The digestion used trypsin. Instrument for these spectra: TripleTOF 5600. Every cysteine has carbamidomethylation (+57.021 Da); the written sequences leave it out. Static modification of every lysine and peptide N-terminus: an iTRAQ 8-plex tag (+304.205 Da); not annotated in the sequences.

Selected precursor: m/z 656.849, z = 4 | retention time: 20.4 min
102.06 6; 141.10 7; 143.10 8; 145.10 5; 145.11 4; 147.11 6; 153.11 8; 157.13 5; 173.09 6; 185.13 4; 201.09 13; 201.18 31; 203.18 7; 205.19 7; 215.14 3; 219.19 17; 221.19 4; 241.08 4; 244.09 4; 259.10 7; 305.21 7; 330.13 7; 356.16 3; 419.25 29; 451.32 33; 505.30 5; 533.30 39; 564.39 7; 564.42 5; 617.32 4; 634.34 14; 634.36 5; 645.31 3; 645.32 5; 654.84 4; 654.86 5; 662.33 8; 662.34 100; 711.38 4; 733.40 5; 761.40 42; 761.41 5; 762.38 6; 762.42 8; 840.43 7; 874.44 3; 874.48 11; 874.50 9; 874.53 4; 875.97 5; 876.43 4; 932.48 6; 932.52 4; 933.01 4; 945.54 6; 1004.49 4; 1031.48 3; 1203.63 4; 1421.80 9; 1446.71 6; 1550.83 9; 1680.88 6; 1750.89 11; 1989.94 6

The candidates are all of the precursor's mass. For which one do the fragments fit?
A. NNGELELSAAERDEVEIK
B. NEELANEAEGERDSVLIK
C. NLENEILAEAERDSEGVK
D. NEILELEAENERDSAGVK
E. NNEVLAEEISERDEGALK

Answer E: NNEVLAEEISERDEGALK. Count of matched b and y ions: 4 for A, 2 for B, 3 for C, 2 for D and 16 for E.

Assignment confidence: 99%
Assignments: 662.34 is b3, 533.30 is b2, 451.32 is y1, 419.25 is b1, 634.34 is a3, 201.09 is internal AE, 1750.89 is y13, 874.50 is b5, 1421.80 is y10, 1550.83 is y11, 840.43 is y12 2+, 305.21 is intact tag, 945.54 is b6, 1989.94 is b15, 932.48 is y14 2+, 173.09 is internal AE-CO, 157.13 is internal LA-CO, 875.97 is y13 2+, 654.86 is y9 2+, 505.30 is a2, 645.32 is b3-NH3, 761.41 is b4, 185.13 is internal LA, 1203.63 is b8